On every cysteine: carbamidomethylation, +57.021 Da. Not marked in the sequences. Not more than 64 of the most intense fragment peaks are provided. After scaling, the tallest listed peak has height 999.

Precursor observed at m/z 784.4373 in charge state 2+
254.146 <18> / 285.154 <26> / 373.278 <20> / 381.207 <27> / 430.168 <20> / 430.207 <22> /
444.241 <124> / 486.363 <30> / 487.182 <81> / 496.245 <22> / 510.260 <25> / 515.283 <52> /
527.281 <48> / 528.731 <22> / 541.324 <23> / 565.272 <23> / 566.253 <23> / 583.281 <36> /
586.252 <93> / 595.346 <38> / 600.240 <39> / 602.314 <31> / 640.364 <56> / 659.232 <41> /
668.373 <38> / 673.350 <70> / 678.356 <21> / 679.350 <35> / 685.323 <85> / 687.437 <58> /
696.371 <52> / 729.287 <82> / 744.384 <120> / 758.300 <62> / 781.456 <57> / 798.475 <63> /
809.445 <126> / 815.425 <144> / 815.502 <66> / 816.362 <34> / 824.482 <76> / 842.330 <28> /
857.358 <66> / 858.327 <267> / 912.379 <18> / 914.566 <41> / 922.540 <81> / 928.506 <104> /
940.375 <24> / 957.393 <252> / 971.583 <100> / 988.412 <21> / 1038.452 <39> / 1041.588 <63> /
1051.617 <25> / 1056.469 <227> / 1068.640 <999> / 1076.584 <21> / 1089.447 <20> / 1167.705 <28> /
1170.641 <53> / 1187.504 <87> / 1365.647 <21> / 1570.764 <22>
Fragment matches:
- y4, 444.241
- y5 +A, 515.283
- y6 +S, 602.314
- y7 +A, 673.350
- y8 +A, 744.384
- y9 +A, 815.425
- y10 +L, 928.506
- y11 +L, 1041.588
- y12 +E, 1170.641
- b3 +GNL, 285.154
- b5 +LE, 527.281
- b6 +L, 640.364
- b8 +LA, 824.482
- b4-17, 381.207
- b5-17, 510.260
Best hit: GNLLELLAAASAPAEK (confident, 99%)
PTMs: none; Elemental formula: C69H118N18O23; Mass error: -1.1 ppm; Intensity explained: 21%; Bond coverage: 10 of 15; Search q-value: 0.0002; Source protein: von Willebrand factor A domain-containing protein 1 (Vwa1, Q8R2Z5); Species: Mus musculus; Neutral mass: 1566.860 Da; Order not shown by the fragments: G1-L3, P13-K16

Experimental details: Origin (species): Mus musculus. Recorded for this sample: material: sperm from caudal epididymis; time: 8 weeks old; multiplexed genotypes: Tmem232 knockout and wild type. Digestion: trypsin. For these measurements the instrument was timsTOF Pro. Charge deconvolution was applied to those fragments whose charge was readable.